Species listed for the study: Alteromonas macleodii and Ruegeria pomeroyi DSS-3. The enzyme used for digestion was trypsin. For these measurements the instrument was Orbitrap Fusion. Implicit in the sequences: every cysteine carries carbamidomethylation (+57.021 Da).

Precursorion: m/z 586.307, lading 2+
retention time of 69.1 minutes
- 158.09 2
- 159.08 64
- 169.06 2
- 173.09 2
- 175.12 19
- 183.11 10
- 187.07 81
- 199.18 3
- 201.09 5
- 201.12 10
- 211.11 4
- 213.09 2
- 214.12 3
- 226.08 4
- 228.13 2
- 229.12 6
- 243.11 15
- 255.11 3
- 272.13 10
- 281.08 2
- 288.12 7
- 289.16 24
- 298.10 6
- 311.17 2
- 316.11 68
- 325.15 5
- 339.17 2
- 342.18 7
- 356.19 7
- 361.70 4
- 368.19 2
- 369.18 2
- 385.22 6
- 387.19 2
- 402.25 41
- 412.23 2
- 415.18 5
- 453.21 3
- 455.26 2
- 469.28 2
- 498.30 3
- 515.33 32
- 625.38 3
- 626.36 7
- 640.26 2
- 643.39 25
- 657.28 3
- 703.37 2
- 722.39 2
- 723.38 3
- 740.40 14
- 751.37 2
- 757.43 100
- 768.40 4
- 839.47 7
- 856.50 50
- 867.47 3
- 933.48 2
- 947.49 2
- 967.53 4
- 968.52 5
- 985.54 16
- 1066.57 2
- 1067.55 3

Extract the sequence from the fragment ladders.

The precursor appears at m/z 586.307 with charge 2+; its neutral mass is 1170.599 Da.

y series, C-terminal residue first, counted from water plus a proton (19.018):
y1 175.12: +156.10 = R
y2 289.16: +114.04 = N
y3 402.25: +113.09 = L/I
y4 515.33: +113.08 = L/I
y5 643.39: +128.06 = Q
y6 757.43: +114.04 = N
y7 856.50: +99.07 = V
y8 985.54: +129.04 = E
Subtracting the last y ion from MH+: 186.07 = a gap that fits W, or A + D, or E + G (order open)

b ladder, read from the N-terminal end, beginning with a proton (1.007):
b? 187.07: +186.06 = a gap that fits W, or A + D, or E + G (order open)
b? 316.11: +129.04 = E
b? 415.18: +99.07 = V
b? 657.28: +242.10 = a gap that fits N + Q (order open)

These steps get as far as (186.06 Da)EVNQLLNR, leaving the gaps open. Read L as L or I.

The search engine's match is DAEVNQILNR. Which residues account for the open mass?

DA weighs 186.064, for the gap of 186.06.
Total: 1170.599 Da calculated, 1170.599 Da from the precursor.

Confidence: confident, 99%
Ion assignments:
y1 175.12
y2 289.16
y3 402.25
y4 515.33
y5 643.39
y6 757.43
y7 856.50
y8 985.54
b2 187.07
b3 316.11
b4 415.18
b6 657.28
y1-NH3 158.09
y2-NH3 272.13
y3-NH3 385.22
y4-NH3 498.30
y5-NH3 626.36
y6-NH3 740.40
y7-NH3 839.47
y8-H2O 967.53
y8-NH3 968.52
b2-H2O 169.06
b3-H2O 298.10
b6-NH3 640.26
a2 159.08
a3 288.12
a4 387.19
int AE-CO 173.09
int AE 201.09
int EV-CO 201.12
int EV-H2O 211.11
int VN 214.12
int LN 228.13
int EV 229.12
int NQ 243.11
int VNQ 342.18
int NQI 356.19
int VNQI 455.26
int NQIL 469.28